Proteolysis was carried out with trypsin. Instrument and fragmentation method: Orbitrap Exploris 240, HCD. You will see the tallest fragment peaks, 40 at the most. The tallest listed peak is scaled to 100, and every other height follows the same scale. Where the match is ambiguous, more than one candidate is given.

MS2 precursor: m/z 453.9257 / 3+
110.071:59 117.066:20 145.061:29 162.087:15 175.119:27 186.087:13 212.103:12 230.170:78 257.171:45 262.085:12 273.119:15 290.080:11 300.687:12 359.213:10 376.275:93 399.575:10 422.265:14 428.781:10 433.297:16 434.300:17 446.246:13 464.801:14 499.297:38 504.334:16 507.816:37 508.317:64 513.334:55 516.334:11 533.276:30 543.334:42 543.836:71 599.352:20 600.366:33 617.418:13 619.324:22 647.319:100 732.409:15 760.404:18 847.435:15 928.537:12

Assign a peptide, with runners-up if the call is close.
(+229.16)-ESSNLSHK(+229.16)
Estimated confidence: very high, 99%

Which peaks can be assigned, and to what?
110.071 [imm H] | 230.170 [tag ion] | 257.171 [y2++] | 300.687 [y3++] | 359.213 [b1] | 376.275 [y1] | 446.246 [b2] | 513.334 [y2] | 533.276 [b3] | 600.366 [y3] | 619.324 [a4] | 647.319 [b4] | 732.409 [a5] | 760.404 [b5] | 847.435 [b6]

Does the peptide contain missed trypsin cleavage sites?
No missed cleavages.

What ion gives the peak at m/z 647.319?
The annotation at m/z 647.319 is b4, which stands for the first 4 residues (ESSN), charge 1+.